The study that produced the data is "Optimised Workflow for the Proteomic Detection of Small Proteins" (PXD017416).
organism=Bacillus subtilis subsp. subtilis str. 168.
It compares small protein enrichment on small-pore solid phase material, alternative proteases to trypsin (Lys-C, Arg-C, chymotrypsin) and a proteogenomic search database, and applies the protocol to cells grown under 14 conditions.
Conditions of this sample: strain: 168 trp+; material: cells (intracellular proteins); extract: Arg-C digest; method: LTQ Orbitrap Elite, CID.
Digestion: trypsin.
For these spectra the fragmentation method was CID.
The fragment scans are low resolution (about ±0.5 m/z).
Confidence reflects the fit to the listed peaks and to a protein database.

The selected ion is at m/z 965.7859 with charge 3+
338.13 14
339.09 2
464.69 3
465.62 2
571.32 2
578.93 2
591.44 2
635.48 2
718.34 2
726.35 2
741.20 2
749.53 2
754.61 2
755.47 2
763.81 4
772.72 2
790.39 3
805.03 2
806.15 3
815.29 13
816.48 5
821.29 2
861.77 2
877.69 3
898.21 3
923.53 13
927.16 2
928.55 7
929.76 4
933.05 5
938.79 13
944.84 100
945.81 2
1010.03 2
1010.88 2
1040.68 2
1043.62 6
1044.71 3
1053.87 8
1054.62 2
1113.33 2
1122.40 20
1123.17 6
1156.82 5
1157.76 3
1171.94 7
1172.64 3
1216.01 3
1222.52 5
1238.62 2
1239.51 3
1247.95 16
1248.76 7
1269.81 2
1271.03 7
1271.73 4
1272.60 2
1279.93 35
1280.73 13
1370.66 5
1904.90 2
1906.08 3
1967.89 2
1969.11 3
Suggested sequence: GM[Oxidation]M[Oxidation]TTVHSYTNDQQILDLPHKDYR (confident, 99%)
Elemental formula: C123H191N35O42S2
Precursor mass error: +1.1 ppm
Cleavages seen: 10 of 23
Source protein: Glyceraldehyde-3-phosphate dehydrogenase 1 (gapA, P09124)
Location: 173-196
Assigned peaks:
* 338.13 = y2
* 718.34 = y5
* 1043.62 = y8
* 1156.82 = y9
* 1269.81 = y10
* 763.81 = y12^2
* 1053.87 = y17^2
* 1122.40 = y18^2
* 1171.94 = y19^2
* 790.39 = b7
* 1370.66 = b12
* 1967.89 = b17
* 1279.93 = b22^2
* 1238.62 = b11-NH3
* 1044.71 = y8 13C
* 1157.76 = y9 13C